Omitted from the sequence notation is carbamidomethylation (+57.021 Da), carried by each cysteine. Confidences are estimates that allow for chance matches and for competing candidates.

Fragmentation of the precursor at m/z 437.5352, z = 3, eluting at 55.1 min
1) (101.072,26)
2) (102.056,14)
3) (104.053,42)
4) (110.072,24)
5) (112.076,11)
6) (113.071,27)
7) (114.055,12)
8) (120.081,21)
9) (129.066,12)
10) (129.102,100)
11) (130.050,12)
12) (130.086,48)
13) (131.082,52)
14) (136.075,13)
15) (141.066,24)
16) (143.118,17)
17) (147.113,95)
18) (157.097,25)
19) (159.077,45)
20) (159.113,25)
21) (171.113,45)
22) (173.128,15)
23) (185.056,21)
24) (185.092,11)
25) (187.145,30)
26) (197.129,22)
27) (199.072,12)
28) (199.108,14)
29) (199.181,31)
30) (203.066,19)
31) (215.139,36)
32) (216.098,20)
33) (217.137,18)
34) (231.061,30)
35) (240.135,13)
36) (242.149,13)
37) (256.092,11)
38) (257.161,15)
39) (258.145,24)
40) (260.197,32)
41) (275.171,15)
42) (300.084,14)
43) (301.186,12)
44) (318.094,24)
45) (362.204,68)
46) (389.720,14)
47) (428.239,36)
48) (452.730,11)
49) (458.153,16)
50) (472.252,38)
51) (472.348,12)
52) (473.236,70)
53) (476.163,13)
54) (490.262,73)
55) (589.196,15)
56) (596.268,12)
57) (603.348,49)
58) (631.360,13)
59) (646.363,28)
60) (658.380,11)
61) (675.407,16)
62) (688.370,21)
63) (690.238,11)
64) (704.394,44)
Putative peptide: GTDDSMTLQSQK, very strong, 99%
Elemental formula: C51H87N15O23S; Mass error: +1.4 ppm; Intensity explained: 66%; Source protein: Histone deacetylase complex subunit SAP18 (SAP18, O00422); Observed mass: 1309.584 Da; Residues whose order the peaks leave open: G1-T2, D3-S5
Fragment annotation:
* 147.11 = y(1)
* 275.17 = y(2)
* 362.20 = y(3)
* 490.26 = y(4)
* 603.35 = y(5)
* 704.39 = y(6)
* 159.08 = b(2)
* 476.16 = b(5)
* 129.10 = y(1)-H2O
* 130.09 = y(1)-NH3
* 257.16 = y(2)-H2O
* 258.15 = y(2)-NH3
* 472.25 = y(4)-H2O
* 473.24 = y(4)-NH3
* 452.73 = y(8)-H2O^2
* 141.07 = b(2)-H2O
* 256.09 = b(3)-H2O
* 458.15 = b(5)-H2O
* 589.20 = b(6)-H2O
* 690.24 = b(7)-H2O
* 131.08 = a(2)
* 185.06 = int. DS-H2O
* 187.15 = int. TL-CO
* 197.13 = int. TL-H2O
* 203.07 = int. DS
* 215.14 = int. TL
* 216.10 = int. QS
* 231.06 = int. DD
* 242.15 = int. LQ
* 300.08 = int. DDS-H2O
* 318.09 = int. DDS
* 101.07 = Q immonium
* 104.05 = M immonium

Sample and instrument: The sample comes from Homo sapiens. Cleavage enzyme: trypsin. Fragmented by HCD.